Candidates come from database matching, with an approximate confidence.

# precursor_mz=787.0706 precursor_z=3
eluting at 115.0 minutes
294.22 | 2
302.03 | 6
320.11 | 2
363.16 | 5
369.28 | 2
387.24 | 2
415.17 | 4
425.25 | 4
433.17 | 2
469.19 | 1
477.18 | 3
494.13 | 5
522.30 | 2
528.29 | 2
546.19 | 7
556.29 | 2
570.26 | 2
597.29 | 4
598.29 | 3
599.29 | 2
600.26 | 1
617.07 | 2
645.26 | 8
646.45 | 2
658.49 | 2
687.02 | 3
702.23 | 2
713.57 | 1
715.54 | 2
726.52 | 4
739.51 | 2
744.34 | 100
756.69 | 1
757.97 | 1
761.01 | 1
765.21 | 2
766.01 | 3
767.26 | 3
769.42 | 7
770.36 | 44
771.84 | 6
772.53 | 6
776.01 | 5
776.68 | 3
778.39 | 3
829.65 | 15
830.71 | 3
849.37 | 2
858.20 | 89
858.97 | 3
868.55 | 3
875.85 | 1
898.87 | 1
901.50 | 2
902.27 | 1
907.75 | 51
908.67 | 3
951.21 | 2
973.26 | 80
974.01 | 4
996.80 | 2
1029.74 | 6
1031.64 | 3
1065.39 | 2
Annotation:
* 302.03 = b3+
* 415.17 = b4+
* 546.19 = b5+
* 645.26 = b6+
* 646.45 = b6+ 13C
* 658.49 = y13++
* 744.34 = b14++
* 771.84 = y15++
* 829.65 = y16++ or b16++
* 858.20 = y17++
* 907.75 = y18++
* 973.26 = y19++
* 1029.74 = y20++
Leading candidate: DDAIMVGDNLNTDILGASRAGIK
Estimated confidence: high
PTMs: none | Calculated mass: 2358.1849 Da | Mass error: +2.1 ppm | Bond coverage: 7 of 22 | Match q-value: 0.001 | Protein match: Phosphoserine phosphatase (serB, P94512) | Location: 205-227 | Neutral mass: 2358.190 Da | Residues the ladder does not order: D1-A3, G7-D8, N9-L10, N11-I14, L15-K23

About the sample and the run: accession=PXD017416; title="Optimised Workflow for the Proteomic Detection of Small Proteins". The sample analysed here came from Bacillus subtilis subsp. subtilis str. 168. Sample details: strain: 168 trp+; material: cells; extract: Lys-C digest; method: LTQ Orbitrap Elite, CID. Fragmentation was done with CID. MS2 resolution: low (0.5 m/z tolerance).